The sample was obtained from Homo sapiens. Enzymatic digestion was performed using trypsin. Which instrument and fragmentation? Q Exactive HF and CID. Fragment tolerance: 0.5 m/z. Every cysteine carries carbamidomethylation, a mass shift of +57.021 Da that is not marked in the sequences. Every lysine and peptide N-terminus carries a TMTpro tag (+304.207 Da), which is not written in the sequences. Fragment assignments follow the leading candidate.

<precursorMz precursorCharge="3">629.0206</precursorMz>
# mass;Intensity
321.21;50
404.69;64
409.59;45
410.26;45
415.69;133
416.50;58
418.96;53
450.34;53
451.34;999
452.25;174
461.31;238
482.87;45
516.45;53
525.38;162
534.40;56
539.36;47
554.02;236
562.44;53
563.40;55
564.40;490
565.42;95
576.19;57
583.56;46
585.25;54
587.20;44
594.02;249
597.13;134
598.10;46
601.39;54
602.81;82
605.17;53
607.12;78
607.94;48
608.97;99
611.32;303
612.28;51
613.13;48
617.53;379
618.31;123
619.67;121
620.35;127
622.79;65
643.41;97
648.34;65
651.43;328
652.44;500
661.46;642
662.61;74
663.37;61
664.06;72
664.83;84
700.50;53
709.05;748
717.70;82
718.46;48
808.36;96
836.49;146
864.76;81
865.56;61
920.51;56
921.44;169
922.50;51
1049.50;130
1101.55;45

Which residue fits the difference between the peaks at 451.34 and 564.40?
The gap amounts to 113.06; the matching residue is leucine or isoleucine (L/I) at residue mass 113.08.

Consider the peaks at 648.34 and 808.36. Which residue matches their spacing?
The gap amounts to 160.02; the matching residue is cysteine (C) with carbamidomethylation at residue mass 160.03.

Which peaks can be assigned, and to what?
451.34: y1; 564.40: y2; 651.43: y3; 836.49: y5; 418.96: y5^2; 482.87: y6^2; 539.36: y7^2; 619.67: y8^2; 648.34: b3; 808.36: b4; 921.44: b5; 461.31: b5^2; 1049.50: b6; 525.38: b6^2; 554.02: b7^2; 617.53: b8^2; 661.46: b9^2; 717.70: b10^2; 608.97: b8-H2O^2; 652.44: b9-H2O^2; 709.05: b10-H2O^2; 620.35: a3; 452.25: y1+i; 565.42: y2+i; 922.50: b5+i

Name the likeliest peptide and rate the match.
1. TNQCLQGQSLK, probability 99%

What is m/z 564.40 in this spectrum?
m/z 564.40: y2, the last 2 residues (LK), charge 1+.

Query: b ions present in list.
b3, b4, b5, b6, b7, b8, b9 and b10.

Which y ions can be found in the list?
y1, y2, y3, y5, y6, y7 and y8.

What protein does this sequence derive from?
Ubiquitin carboxyl-terminal hydrolase 54 (USP54, Q70EL1), residues 1093 to 1103.